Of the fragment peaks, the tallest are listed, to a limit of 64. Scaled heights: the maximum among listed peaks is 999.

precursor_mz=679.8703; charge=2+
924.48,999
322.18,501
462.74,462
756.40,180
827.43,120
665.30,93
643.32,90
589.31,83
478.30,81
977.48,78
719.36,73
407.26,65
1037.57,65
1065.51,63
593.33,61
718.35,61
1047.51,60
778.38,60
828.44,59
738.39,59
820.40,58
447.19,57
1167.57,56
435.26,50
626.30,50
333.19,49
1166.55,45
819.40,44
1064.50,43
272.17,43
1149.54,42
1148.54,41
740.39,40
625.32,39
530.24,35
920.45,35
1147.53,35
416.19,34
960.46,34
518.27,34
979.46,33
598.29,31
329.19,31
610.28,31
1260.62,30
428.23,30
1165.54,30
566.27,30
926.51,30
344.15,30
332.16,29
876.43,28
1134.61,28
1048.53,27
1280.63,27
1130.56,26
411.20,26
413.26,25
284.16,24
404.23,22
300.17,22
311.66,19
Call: (pyro)-QLPLPAYDFALK
Certainty: high
Mods: cyclisation to pyroglutamate on the N-terminus
Formula: C67H99N13O17
Theoretical neutral mass: 1357.7282 Da
Share of listed intensity explained: 58%
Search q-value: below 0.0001
From protein: Glycine--tRNA ligase alpha subunit (glyQ, A0AAE6KSF3)
Organism: Myxococcus xanthus
Order not shown by the fragments: Q1-L2, F9-K12
Fragment ions:
478.30 y4+
593.33 y5+
756.40 y6+
827.43 y7+
924.48 y8+
462.74 y8++
1037.57 y9+
1134.61 y10+
322.18 b3+
435.26 b4+
738.39 y6-H2O+
407.26 a4+
332.16 internal PAY
447.19 internal PAYD
Probably mixed in: INTQWLLTSGTTEANAWK, 3+, precursor 678.68. Ions: y2+ 333.19, y4+ 518.27, y5+ 589.31, b5+ 643.32, y6+ 718.35, y7+ 819.40, y8+ 920.45, y10+ 1064.50

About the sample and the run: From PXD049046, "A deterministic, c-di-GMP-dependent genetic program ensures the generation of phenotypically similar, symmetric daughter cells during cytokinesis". Species: Myxococcus xanthus. The proteins were cleaved with trypsin. Measured on Orbitrap Exploris 480 (HCD).